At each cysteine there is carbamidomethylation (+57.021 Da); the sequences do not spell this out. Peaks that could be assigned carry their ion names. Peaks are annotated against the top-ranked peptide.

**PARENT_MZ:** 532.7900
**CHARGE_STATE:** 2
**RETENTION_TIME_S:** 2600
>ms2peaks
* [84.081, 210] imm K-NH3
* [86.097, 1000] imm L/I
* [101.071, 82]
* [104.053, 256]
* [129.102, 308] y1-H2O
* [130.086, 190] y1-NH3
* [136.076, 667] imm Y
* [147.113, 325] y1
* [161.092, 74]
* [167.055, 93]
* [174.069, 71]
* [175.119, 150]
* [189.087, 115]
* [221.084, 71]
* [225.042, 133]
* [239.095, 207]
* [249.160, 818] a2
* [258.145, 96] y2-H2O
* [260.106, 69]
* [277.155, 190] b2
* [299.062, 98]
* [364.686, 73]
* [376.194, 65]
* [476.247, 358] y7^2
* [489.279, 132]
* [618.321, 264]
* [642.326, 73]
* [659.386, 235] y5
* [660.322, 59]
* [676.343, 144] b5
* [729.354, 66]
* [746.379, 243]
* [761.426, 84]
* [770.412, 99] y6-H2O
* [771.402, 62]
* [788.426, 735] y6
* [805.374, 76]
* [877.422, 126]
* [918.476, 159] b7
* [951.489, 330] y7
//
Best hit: LYENRIEK - 99%
PTMs: none | Formula: C47H77N13O15 | Calculated monoisotopic mass: 1063.5662 Da | Bond coverage: 5 of 7 | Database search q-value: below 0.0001 | From protein: Inosine-5'-monophosphate dehydrogenase (guaB, Q9HXM5) | Location: 174-181 | Observed mass: 1063.565 Da
Another precursor seems to contribute: STMQELNSR, 2+, precursor 533.25. Ions: y1 = 175.119 | b2 = 189.087 | y3 = 376.194 | y4 = 489.279 | y5 = 618.321 | y6 = 746.379 | y7 = 877.422

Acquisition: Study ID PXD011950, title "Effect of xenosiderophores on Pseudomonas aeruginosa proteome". The biological source of the sample is Pseudomonas aeruginosa PAO1. Experimental condition: strain: PAO1; material: cell lysate; medium: iron-starvation medium. Proteins were cut into peptides with trypsin. Mass spectrometer used: Q Exactive.